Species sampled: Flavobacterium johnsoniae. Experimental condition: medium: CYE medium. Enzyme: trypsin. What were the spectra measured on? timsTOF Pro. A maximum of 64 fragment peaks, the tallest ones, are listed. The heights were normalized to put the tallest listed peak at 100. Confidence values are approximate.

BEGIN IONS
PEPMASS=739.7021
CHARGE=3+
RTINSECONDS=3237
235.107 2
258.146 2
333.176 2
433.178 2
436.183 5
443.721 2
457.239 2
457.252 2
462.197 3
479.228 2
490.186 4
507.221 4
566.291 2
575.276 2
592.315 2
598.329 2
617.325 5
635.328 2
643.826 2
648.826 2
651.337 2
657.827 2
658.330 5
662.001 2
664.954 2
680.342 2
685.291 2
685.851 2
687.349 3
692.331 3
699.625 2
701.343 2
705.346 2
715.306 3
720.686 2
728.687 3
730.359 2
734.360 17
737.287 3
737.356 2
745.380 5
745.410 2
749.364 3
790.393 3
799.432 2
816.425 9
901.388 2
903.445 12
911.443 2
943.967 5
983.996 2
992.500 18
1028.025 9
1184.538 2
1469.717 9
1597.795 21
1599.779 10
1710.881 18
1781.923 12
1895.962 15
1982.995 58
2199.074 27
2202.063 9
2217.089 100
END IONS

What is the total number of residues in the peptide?
21 residues in total.

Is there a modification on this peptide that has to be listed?
None.

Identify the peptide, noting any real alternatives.
YASNALQTTHNLSAQGNLGEK
Certainty: 99%

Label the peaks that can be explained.
2217.09  prec
1983.00  y19
1597.80  y15
1710.88  y16
1895.96  y18
903.45  y9
1781.92  y17
816.43  y8
745.38  y7
436.18  b4
617.33  y6
507.22  b5
692.33  b13-H2O(2+)
790.39  y15-H2O(2+)
1184.54  b11-NH3
235.11  b2
333.18  y3
701.34  b13(2+)
657.83  b12(2+)
648.83  b12-H2O(2+)
443.72  y9-NH3(2+)
479.23  a5
258.15  y2-H2O
730.36  b7-H2O

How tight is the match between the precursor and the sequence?
Taking 739.7013 as the calculated m/z, the error equals +1.0 ppm.

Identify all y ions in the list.
y3, y6, y7, y8, y9, y15, y16, y17, y18 and y19.